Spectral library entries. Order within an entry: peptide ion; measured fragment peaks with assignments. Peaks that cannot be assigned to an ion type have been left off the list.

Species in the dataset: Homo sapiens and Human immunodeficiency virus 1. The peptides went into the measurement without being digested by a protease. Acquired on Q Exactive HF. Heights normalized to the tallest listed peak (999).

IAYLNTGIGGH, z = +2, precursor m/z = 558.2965
86.097 -> I=999 imm. L/I
136.076 -> I=757 imm. Y
655.316 -> I=430 y7
185.128 -> I=342 b2
249.160 -> I=268 int. YL-CO
348.192 -> I=253 b3
270.120 -> I=227 y3
157.134 -> I=226 a2
768.399 -> I=225 y8
931.463 -> I=200 y9
541.273 -> I=189 y6
440.225 -> I=181 y5
110.071 -> I=160 imm. H
156.077 -> I=116 y1
277.155 -> I=104 int. YL
638.287 -> I=98 y7-NH3
637.305 -> I=82 y7-H2O
213.098 -> I=80 y2
1002.499 -> I=76 y10
383.204 -> I=62 y4
235.108 -> I=61 int. AY
207.113 -> I=59 int. AY-CO
914.439 -> I=38 y9-NH3
750.388 -> I=37 y8-H2O
ID confidence: 0.99

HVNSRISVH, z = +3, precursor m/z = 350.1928
110.072 -> I=999 imm. H
156.077 -> I=602 y1
1048.564 -> I=542 precursor
86.097 -> I=257 imm. L/I
794.427 -> I=234 b7
911.506 -> I=159 y8
209.140 -> I=134 a2
865.500 -> I=105 a8
812.437 -> I=103 y7
237.135 -> I=99 b2
893.495 -> I=98 b8
776.414 -> I=58 b7-H2O
594.310 -> I=42 b5
ID confidence: 0.99

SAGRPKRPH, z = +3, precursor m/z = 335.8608
847.498 -> I=999 y7
918.535 -> I=755 y8
131.081 -> I=356 a2
1005.566 -> I=267 precursor
110.071 -> I=147 imm. H
84.081 -> I=85 imm. K-NH3
830.472 -> I=80 y7-NH3
159.076 -> I=75 b2
901.508 -> I=73 y8-NH3
634.377 -> I=51 y5
156.076 -> I=49 y1
ID confidence: 0.98